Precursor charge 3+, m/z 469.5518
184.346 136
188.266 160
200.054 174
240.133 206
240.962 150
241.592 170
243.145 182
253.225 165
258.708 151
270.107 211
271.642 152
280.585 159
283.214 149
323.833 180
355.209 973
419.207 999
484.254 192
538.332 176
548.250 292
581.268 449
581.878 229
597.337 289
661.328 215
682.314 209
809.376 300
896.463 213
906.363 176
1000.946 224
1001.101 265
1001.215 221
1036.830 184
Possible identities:
1. KNPGDSM[Oxidation]IEPM[Oxidation]R, good
Mods: oxidation on M7 and oxidation on M11
Formula: C56H95N17O21S2
Monoisotopic mass: 1405.6330 Da
Precursor error: +0.4 ppm
Share of listed intensity explained: 50%
Bond coverage: 4 of 11
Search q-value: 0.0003
Protein's organism: Chlorobaculum tepidum
Observed mass: 1405.634 Da
Peak annotations:
- b2, 243.145
- PGD internal, 270.107
- y3-CH4SO, 355.209
- y3, 419.207
- y4-CH4SO, 484.254
- y4, 548.250
- b6-H2O, 581.268
- y5-CH4SO, 597.337
- y5, 661.328
- b7-CH4SO, 682.314

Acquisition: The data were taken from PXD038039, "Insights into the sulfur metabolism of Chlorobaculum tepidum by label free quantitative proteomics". The sample was obtained from Chlorobaculum tepidum TLS. The sample: material: whole cell lysate; time: 20 hours post incubation. The peptides result from digestion with trypsin. Frag. method: HCD.